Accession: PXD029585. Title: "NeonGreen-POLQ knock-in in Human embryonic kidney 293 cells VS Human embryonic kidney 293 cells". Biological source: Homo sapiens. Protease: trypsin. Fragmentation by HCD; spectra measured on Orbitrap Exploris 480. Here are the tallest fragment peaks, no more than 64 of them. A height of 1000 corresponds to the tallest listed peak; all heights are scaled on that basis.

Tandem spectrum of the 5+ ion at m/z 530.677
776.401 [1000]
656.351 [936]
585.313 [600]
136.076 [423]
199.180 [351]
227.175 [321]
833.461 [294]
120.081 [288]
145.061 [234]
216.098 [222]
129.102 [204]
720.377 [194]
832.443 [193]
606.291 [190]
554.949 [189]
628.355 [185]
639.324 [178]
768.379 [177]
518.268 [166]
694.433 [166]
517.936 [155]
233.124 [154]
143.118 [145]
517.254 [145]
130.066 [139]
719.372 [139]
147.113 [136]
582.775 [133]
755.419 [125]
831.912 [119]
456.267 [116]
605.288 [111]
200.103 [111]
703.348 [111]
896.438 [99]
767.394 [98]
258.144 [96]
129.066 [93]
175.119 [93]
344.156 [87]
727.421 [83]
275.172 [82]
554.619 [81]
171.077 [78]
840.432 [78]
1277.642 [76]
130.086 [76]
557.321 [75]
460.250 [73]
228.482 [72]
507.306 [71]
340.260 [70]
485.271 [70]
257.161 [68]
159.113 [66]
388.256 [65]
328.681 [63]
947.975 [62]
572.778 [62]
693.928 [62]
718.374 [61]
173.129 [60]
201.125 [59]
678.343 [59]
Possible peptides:
* RLWEAVSGAQPVGREEVEHMIQK, probability 90%
Calculated monoisotopic mass: 2648.3493 Da
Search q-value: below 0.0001
From protein: Zinc finger protein 346 (ZNF346, Q9UL40)
Position in protein: 43-65
Observed mass: 2648.349 Da
Order not fixed by the main ion series: R1-W3, S7-A9, P11-V12, G13-M20
Identified fragments: 129.066 -> internal-GA, 129.102 -> y1-H2O, 130.086 -> y1-NH3, 145.061 -> internal-SG, 147.113 -> y1, 200.103 -> internal-AQ, 216.098 -> internal-SGA, 257.161 -> y2-H2O, 258.144 -> y2-NH3, 275.172 -> y2, 328.681 -> b5++, 344.156 -> internal-SGAQ, 388.256 -> y3, 456.267 -> b3, 517.936 -> y13+++, 518.268 -> y13+++ isotope, 557.321 -> a4, 585.313 -> b4, 628.355 -> a5, 639.324 -> b5-NH3, 656.351 -> b5, 678.343 -> y11++, 727.421 -> a6, 755.419 -> b6, 767.394 -> y6-H2O, 776.401 -> y13++, 831.912 -> y14-NH3++, 840.432 -> y14++, 947.975 -> y17++